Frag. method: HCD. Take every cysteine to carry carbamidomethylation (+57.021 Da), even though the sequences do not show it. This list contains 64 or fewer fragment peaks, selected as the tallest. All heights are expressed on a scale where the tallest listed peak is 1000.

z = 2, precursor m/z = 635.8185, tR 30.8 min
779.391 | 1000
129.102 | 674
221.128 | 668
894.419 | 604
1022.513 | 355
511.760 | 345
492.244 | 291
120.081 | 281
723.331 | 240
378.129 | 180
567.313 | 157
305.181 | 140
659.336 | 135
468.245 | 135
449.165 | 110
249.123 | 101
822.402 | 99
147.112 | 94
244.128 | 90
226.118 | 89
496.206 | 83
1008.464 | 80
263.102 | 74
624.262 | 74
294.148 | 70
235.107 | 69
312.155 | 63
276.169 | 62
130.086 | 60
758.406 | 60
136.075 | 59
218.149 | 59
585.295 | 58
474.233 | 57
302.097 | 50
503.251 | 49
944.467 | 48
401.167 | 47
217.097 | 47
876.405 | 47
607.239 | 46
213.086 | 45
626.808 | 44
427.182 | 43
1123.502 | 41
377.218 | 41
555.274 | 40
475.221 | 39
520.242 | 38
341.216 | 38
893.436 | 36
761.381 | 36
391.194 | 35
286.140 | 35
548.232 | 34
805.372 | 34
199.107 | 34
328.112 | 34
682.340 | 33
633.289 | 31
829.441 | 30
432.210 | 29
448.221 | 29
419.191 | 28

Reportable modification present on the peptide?
None.

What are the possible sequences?
TFKDPDVYSAK (0.99)

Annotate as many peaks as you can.
m/z 147.112: y1 +K
m/z 218.149: y2 +A
m/z 305.181: y3 +S
m/z 468.245: y4 +Y
m/z 567.313: y5 +V
m/z 682.340: y6 +D
m/z 779.391: y7 +P
m/z 894.419: y8 +D
m/z 1022.513: y9 +K
m/z 511.760: y9++
m/z 585.295: y10++ +F
m/z 249.123: b2 +TF
m/z 377.218: b3 +K
m/z 492.244: b4 +D
m/z 129.102: y1-H2O
m/z 130.086: y1-NH3
m/z 761.381: y7-H2O
m/z 876.405: y8-H2O
m/z 503.251: y9-NH3++
m/z 474.233: b4-H2O
m/z 475.221: b4-NH3
m/z 221.128: a2
m/z 626.808: parent-H2O++
m/z 213.086: internal-DP
m/z 244.128: internal-KD
m/z 276.169: internal-FK
m/z 312.155: internal-PDV
m/z 328.112: internal-DPD
m/z 391.194: internal-FKD
m/z 427.182: internal-DPDV
m/z 633.289: internal-PDVYSA
m/z 120.081: F immonium
m/z 136.075: Y immonium